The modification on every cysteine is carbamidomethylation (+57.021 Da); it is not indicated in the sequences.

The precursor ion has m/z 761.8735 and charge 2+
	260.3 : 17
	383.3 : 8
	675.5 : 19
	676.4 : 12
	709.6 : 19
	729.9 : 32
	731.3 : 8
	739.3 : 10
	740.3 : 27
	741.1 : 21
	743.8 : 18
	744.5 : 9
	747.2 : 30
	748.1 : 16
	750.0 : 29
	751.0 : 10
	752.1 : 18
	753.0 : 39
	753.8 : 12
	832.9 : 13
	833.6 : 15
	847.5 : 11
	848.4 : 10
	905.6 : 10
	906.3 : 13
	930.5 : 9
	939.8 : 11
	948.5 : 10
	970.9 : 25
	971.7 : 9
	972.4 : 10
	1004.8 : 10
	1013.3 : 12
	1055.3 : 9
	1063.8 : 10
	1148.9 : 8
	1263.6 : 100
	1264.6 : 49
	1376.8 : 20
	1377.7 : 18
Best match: (-nh3)-QRDYETATLSDIK, 99%
Chemical formula: C65H103N17O25; Calculated monoisotopic mass: 1521.7311 Da; Precursor error: +0.9 ppm; Explained intensity: 48%; From protein: Alpha-actinin-4 (Actn4, P57780); Residues the ladder does not order: Q1-D3, Y4-E5, L9-S10
Marked peaks:
260.3,y(2)
383.3,b(3)
675.5,b(5)
747.2,y(7)
748.1,y(7) isotope
753.0,precursor-H2O(2+)
847.5,b(7)
930.5,b(8)-H2O
948.5,b(8)
1148.9,b(10)
1263.6,b(11)
1264.6,b(11) isotope
1376.8,b(12)
1377.7,b(12) isotope

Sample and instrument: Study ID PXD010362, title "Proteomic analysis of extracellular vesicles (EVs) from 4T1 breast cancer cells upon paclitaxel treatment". Sample from Mus musculus. The mass spectrometer used for acquisition was LTQ Orbitrap Elite. The fragment scans are low resolution (about ±0.5 m/z).